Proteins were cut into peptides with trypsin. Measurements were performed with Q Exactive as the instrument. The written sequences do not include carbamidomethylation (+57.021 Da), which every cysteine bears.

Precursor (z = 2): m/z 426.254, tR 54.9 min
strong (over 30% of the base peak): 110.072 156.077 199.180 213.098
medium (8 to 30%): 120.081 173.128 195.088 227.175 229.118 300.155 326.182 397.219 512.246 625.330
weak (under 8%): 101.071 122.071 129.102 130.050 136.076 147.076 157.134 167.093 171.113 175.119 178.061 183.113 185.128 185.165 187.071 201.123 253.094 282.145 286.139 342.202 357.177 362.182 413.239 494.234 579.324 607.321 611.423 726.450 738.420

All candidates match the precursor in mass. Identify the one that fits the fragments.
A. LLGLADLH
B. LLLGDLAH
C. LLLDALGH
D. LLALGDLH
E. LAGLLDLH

Choice C, LLLDALGH.

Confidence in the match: high, 99%
What each peak is: y1 (156.077), y2 (213.098), y3 (326.182), y4 (397.219), y5 (512.246), y6 (625.330), y7 (738.420), b2 (227.175), y2-H2O (195.088), y5-H2O (494.234), y6-H2O (607.321), a2 (199.180), AL-CO internal (157.134), LG internal (171.113), AL internal (185.128), DA internal (187.071), LD-CO internal (201.123), LD internal (229.118), LDA internal (300.155), LLD internal (342.202), DALG internal (357.177), LLDA internal (413.239), immonium H (110.072)